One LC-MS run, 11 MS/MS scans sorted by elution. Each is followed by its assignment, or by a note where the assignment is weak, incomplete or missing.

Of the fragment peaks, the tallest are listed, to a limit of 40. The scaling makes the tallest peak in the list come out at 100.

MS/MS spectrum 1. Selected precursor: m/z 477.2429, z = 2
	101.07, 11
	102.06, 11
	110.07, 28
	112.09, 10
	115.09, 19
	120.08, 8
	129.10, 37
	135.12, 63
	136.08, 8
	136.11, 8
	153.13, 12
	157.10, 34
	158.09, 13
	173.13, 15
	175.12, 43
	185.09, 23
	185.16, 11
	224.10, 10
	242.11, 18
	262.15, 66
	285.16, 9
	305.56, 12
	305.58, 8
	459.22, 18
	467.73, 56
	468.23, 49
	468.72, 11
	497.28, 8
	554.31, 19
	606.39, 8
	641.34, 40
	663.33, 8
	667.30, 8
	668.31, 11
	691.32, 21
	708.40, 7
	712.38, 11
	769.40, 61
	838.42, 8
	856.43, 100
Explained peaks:
- y1, 175.12
- y5, 497.28
- y6, 554.31
- y7, 641.34
- y8, 712.38
- y9, 769.40
- y10, 856.43
- b2, 185.09
- b3, 242.11
- y1-NH3, 158.09
- y10-H2O, 838.42
- b3-H2O, 224.10
- a2, 157.10
- immonium R-NH3, 112.09
Match: PSGASGPAGPR
Probability: 99%

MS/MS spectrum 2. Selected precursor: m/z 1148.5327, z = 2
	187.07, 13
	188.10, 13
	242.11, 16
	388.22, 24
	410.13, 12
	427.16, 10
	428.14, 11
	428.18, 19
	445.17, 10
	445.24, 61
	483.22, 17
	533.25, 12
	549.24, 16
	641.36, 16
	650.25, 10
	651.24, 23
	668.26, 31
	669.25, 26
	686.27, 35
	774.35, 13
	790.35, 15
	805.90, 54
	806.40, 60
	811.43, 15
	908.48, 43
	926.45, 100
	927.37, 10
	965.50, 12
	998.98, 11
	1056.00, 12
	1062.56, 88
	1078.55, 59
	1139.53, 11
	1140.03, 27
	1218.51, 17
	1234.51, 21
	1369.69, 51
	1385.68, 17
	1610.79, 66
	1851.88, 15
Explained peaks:
- y4, 388.22
- y5, 445.24
- y7, 641.36
- y9, 811.43
- y10, 908.48
- y11, 965.50
- y12, 1062.56
- y15, 1369.69
- y18, 1610.79
- y18++, 805.90
- y21, 1851.88
- y21++, 926.45
- b2, 187.07
- b5, 445.17
- b8, 686.27
- b11, 927.37
- b14, 1234.51
- b5-H2O, 427.16
- b5-NH3, 428.14
- b8-H2O, 668.26
- b8-NH3, 669.25
- parent-H2O++, 1139.53
- parent-NH3++, 1140.03
- int P(+15.99)GA, 242.11
- int P(+15.99)GAP(+15.99)GA, 483.22
- int P(+15.99)GAP(+15.99)GH, 549.24
- y18++ isotope, 806.40
Match: GENGSP(+15.99)GAP(+15.99)GAP(+15.99)GHPGPP(+15.99)GPVGPSGK
Probability: 20%
Close rivals: GENGSP(+15.99)GAP(+15.99)GAPGHP(+15.99)GPP(+15.99)GPVGPSGK, probability 20%
Too few site-determining ions to place the modification firmly.

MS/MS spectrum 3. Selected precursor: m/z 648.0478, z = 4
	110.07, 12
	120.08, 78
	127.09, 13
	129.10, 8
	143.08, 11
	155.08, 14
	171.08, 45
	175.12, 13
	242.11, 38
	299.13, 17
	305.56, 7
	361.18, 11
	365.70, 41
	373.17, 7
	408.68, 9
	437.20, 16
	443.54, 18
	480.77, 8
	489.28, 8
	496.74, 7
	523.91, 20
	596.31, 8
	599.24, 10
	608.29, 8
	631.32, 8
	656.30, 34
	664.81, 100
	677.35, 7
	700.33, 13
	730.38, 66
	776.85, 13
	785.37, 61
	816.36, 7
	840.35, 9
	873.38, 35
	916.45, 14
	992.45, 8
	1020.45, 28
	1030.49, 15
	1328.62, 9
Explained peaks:
- y1, 175.12
- y3, 361.18
- y4, 489.28
- y7, 730.38
- y7++, 365.70
- y9, 916.45
- y10, 1030.49
- y12++, 608.29
- y13, 1328.62
- y13++, 664.81
- y13+++, 443.54
- y14++, 700.33
- y16++, 785.37
- y16+++, 523.91
- b8++, 373.17
- b9, 816.36
- b9++, 408.68
- b10, 873.38
- b10++, 437.20
- b11, 1020.45
- y13-NH3++, 656.30
- y16-NH3++, 776.85
- a11, 992.45
- int GP-CO, 127.09
- int P(+15.99)G-CO, 143.08
- int GP, 155.08
- int P(+15.99)G, 171.08
- int P(+15.99)GA, 242.11
- int P(+15.99)GQ, 299.13
- int P(+15.99)GQNGE, 599.24
- immonium H, 110.07
- immonium F, 120.08
Match: GEHGPP(+15.99)GPAGFP(+15.99)GAP(+15.99)GQNGEP(+15.99)GAKGER
Probability: 60%

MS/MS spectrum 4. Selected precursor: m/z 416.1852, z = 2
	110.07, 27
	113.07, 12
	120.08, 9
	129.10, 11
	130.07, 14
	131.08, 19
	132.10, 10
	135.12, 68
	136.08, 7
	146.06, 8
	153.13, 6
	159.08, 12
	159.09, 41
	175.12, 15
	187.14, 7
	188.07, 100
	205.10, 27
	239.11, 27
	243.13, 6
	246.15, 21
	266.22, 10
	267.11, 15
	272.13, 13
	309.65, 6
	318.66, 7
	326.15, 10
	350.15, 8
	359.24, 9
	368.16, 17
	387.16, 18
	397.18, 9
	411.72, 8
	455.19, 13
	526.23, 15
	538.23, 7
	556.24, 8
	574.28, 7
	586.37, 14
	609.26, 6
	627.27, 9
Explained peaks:
- y1, 205.10
- b2, 159.08
- b4, 397.18
- b5, 526.23
- b6, 627.27
- b6-H2O, 609.26
- a2, 131.08
- int STH, 326.15
- int THE-H2O, 350.15
- int THE, 368.16
- int STHE, 455.19
- immonium H, 110.07
- immonium W, 159.09
Match: ASTHETW
Probability: 50%

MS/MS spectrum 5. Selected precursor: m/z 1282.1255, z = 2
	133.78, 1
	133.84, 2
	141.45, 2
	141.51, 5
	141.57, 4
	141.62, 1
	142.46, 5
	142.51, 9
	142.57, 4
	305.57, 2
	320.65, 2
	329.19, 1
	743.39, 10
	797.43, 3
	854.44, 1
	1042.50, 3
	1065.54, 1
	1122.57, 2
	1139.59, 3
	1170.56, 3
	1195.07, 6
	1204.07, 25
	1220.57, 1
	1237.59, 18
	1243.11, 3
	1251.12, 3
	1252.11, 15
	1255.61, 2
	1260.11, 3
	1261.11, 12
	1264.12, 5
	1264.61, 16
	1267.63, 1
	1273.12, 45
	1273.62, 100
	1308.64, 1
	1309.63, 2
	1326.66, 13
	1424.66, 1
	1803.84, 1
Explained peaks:
- y3, 329.19
- y7, 743.39
- y10, 1042.50
- y13, 1326.66
- b9, 797.43
- b12, 1065.54
- b13, 1122.57
- b14, 1237.59
- b26++, 1195.07
- y13-NH3, 1309.63
- y14-NH3, 1424.66
- b14-NH3, 1220.57
- b20-NH3, 1803.84
- parent-H2O++, 1273.12
- parent-NH3++, 1273.62
Match: GSTGPAGIRGPNGDAGRP(+15.99)GEP(+15.99)GLMGPR
Probability: 35%

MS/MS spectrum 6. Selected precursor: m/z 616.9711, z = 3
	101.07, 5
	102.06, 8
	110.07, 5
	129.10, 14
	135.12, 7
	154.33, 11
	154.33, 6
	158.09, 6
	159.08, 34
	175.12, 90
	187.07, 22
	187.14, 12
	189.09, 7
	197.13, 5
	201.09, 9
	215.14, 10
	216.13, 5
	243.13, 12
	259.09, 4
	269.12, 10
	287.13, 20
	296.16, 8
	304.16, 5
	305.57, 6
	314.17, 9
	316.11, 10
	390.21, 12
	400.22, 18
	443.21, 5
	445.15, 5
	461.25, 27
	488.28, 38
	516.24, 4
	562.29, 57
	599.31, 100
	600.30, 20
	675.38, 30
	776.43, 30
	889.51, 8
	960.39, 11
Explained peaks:
- y1, 175.12
- y3, 390.21
- y4, 461.25
- y5, 562.29
- y6, 675.38
- y7, 776.43
- y8, 889.51
- b2, 187.07
- b3, 316.11
- b4, 445.15
- b9, 960.39
- y1-NH3, 158.09
- a2, 159.08
- int LT-CO, 187.14
- int LT-H2O, 197.13
- int AE, 201.09
- int LT, 215.14
- int SK, 216.13
- int EE, 259.09
- int ASQ-H2O, 269.12
- int ASQ, 287.13
- immonium Q, 101.07
- immonium E, 102.06
Match: DAEESKGN(+0.98)QLTLTASQR
Probability: 70%
Close rivals: DAEESKGNQ(+0.98)LTLTASQR, probability 15%
Too few site-determining ions to place the modification firmly.

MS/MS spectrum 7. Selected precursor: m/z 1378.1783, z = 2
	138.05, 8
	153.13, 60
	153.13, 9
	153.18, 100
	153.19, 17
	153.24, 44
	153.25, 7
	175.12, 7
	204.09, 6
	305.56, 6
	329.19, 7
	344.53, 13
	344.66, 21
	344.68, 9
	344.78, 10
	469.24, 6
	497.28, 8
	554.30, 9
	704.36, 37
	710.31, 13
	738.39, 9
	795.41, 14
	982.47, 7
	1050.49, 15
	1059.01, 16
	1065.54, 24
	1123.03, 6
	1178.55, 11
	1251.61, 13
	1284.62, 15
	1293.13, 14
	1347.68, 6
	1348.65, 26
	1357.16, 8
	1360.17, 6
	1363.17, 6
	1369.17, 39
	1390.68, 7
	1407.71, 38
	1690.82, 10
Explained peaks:
- y1, 175.12
- y3, 329.19
- y5, 497.28
- y6, 554.30
- y8, 738.39
- y9, 795.41
- y13, 1065.54
- y15, 1251.61
- y16, 1407.71
- y16++, 704.36
- y25++, 1059.01
- y27++, 1123.03
- y31++, 1293.13
- b17, 1348.65
- b20, 1690.82
- y16-NH3, 1390.68
- y25-NH3++, 1050.49
- y31-NH3++, 1284.62
- parent-H2O++, 1369.17
- int P(+15.99)GAVGA, 469.24
Match: GIP(+15.99)GAVGAPGPAGASGDRGEAGAAGPSGPAGPR
Probability: 35%

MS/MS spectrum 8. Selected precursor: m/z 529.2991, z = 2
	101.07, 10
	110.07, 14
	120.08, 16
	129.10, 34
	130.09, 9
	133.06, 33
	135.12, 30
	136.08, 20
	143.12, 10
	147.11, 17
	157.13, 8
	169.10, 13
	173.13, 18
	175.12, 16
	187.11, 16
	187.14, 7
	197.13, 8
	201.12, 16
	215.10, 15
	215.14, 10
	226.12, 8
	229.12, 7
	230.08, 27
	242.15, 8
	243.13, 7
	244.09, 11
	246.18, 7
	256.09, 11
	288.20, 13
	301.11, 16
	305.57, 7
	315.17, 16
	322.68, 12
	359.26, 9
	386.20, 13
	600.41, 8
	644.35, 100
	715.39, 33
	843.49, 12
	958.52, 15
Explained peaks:
- y1, 147.11
- y2, 246.18
- y3, 359.26
- y5, 600.41
- y7, 843.49
- y8, 958.52
- b2, 215.10
- y1-H2O, 129.10
- y1-NH3, 130.09
- a2, 187.11
- immonium Q, 101.07
Match: VDDQLQLVK
Probability: 99%

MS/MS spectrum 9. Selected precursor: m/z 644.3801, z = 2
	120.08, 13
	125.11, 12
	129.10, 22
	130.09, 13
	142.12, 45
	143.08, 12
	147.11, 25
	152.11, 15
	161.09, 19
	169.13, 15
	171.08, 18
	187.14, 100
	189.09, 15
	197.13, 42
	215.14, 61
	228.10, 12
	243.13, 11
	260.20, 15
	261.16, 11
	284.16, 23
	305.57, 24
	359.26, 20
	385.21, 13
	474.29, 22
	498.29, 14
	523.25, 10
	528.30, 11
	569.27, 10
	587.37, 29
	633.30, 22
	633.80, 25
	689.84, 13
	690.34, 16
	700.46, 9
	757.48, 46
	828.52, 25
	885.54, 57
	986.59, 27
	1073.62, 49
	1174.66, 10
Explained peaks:
- y1, 147.11
- y2, 260.20
- y3, 359.26
- y4, 474.29
- y5, 587.37
- y6, 700.46
- y7, 757.48
- y8, 828.52
- y9, 885.54
- y10, 986.59
- y11, 1073.62
- y12, 1174.66
- b2, 215.14
- y1-H2O, 129.10
- y1-NH3, 130.09
- y11-H2O++, 528.30
- b2-H2O, 197.13
- b3-H2O, 284.16
- b4-H2O, 385.21
- a2, 187.14
- int TS-CO, 161.09
- int TS-H2O, 171.08
- int TS, 189.09
Match: LTSTGAGIIDVIK
Probability: 99%

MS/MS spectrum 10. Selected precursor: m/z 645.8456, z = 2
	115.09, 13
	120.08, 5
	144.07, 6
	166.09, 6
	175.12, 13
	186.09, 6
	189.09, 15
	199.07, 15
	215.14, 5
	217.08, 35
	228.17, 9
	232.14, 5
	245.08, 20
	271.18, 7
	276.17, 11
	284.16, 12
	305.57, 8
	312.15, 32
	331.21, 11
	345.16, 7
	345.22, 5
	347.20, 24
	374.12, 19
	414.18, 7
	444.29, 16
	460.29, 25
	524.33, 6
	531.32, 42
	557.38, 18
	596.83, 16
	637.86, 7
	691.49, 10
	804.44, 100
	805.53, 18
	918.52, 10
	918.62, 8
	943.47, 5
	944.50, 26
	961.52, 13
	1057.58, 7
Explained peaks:
- y1, 175.12
- y2, 276.17
- y3, 347.20
- y4, 460.29
- y5, 531.32
- y7, 804.44
- y8, 961.52
- b2, 217.08
- y9-NH3, 1057.58
- b2-H2O, 199.07
- b3-H2O, 312.15
- a2, 189.09
- int TL, 215.14
- int LR(+0.98), 271.18
- int C(+57.02)LA, 345.16
Match: DTLR(+0.98)C(+57.02)LALATR
Probability: 90%

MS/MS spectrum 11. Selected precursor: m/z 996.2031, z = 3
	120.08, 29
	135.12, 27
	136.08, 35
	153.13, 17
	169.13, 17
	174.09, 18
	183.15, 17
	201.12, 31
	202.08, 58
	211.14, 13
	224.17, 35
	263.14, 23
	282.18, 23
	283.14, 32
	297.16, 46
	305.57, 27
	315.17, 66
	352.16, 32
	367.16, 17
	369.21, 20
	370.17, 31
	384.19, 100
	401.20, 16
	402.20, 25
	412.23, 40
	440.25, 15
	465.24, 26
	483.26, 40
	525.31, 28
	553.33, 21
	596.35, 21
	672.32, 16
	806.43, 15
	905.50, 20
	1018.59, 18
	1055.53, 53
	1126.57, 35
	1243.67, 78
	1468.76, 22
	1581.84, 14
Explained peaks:
- y1, 153.13
- y2, 224.17
- y4, 412.23
- y5, 525.31
- y6, 596.35
- y10, 1055.53
- y11, 1126.57
- y15, 1468.76
- y16, 1581.84
- y25++, 1243.67
- b2, 202.08
- b3, 315.17
- b4, 402.20
- y1-H2O, 135.12
- b3-H2O, 297.16
- b4-H2O, 384.19
- b5-H2O, 483.26
- a2, 174.09
- int PI-CO, 183.15
- int SI, 201.12
- int PI, 211.14
- int PIA, 282.18
- int PIAS, 369.21
Match: NSISVPIASTSDK(+6.02)VLGATLAGC(+57.02)ELALGMAK(+6.02)
Probability: 90%

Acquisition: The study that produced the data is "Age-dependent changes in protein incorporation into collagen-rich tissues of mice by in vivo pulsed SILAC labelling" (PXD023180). The sample under study is from Mus musculus. Sample conditions: treatment: pulsed SILAC heavy lysine diet. The proteins had been digested by trypsin. Fragmentation = HCD.